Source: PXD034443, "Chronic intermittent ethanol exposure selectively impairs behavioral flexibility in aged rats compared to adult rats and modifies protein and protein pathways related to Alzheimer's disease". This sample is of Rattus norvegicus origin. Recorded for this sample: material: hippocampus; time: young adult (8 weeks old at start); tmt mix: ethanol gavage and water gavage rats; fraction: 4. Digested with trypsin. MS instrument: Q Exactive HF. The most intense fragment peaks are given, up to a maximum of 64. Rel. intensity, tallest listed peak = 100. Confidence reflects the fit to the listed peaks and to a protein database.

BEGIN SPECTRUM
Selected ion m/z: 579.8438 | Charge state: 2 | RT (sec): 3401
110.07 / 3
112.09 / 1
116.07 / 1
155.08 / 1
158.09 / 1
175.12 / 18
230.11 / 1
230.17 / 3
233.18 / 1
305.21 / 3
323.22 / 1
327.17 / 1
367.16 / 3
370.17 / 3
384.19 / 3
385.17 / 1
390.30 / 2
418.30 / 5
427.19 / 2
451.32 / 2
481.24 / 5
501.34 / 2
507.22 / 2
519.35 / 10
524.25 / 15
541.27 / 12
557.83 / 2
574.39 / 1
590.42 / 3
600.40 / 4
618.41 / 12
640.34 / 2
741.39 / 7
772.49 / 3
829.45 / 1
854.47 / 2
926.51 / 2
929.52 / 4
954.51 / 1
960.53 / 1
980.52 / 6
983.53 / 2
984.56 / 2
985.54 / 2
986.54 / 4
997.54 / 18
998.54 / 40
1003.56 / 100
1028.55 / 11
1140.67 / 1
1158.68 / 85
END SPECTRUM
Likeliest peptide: (tmtpro)-LTVPGPDR [firm]
PTMs: a TMTpro tag on the N-terminus; Formula: C45[13C]7H88N12[15N]2O15; Theoretical neutral mass: 1157.6729 Da; Error: +0.1 ppm; Matched intensity: 46%; Species: Rattus norvegicus; Precursor neutral mass: 1157.673 Da; Residues the ladder does not order: P4-G5, P6-D7
Peaks accounted for: R-NH3 immonium = 112.09, y1-NH3 = 158.09, y1 = 175.12, intact tag = 305.21, int PGPD = 367.16, y3-NH3 = 370.17, a1 = 390.30, b1 = 418.30, y4-NH3 = 427.19, b2-H2O = 501.34, b2 = 519.35, y5-NH3 = 524.25, y5 = 541.27, a3 = 590.42, b3-H2O = 600.40, b3 = 618.41, y6 = 640.34, y7 = 741.39, b5 = 772.49, parent = 1158.68